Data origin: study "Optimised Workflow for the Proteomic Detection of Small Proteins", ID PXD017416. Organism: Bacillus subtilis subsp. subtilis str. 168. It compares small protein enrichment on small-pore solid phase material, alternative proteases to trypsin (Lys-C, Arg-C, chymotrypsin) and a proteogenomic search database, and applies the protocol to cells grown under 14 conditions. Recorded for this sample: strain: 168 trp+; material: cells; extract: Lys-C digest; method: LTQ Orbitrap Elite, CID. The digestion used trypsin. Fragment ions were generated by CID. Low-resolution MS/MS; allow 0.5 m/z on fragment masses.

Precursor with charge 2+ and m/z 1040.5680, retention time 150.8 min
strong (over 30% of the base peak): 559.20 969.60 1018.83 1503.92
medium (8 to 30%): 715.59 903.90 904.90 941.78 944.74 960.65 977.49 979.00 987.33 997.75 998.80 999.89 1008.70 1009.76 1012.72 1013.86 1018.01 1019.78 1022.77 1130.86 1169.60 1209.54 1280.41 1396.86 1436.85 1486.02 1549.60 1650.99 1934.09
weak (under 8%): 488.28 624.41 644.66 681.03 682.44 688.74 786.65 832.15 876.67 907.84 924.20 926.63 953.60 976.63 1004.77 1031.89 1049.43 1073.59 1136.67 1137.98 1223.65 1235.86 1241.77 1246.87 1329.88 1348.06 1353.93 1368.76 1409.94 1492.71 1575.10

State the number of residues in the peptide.
A total of 20 residues.

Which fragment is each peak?
644.66,y6
715.59,y7 +A
786.65,y8 +A
944.74,y10 +GT
1130.86,y12 +VS
1503.92,y15 +PFE
1575.10,y16 +A
969.60,y19²⁺ +YVT
1136.67,b10
1436.85,b14
1650.99,b16 +LT
1934.09,b19 +GLI
926.63,y10-H2O
1241.77,y13-H2O
1486.02,y15-H2O
960.65,y19-H2O²⁺
488.28,b4-H2O

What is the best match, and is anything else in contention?
(carb)-VYVTAPFEVSGTAALTGLIK
P(correct): 90%

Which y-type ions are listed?
y6, y7, y8, y10, y12, y15, y16 and y19.

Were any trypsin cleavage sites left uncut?
Missed sites: 0.

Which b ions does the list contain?
b10, b14, b16 and b19.

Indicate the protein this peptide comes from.
Uncharacterized protein YpuA (ypuA, P31847), residues 128 to 147.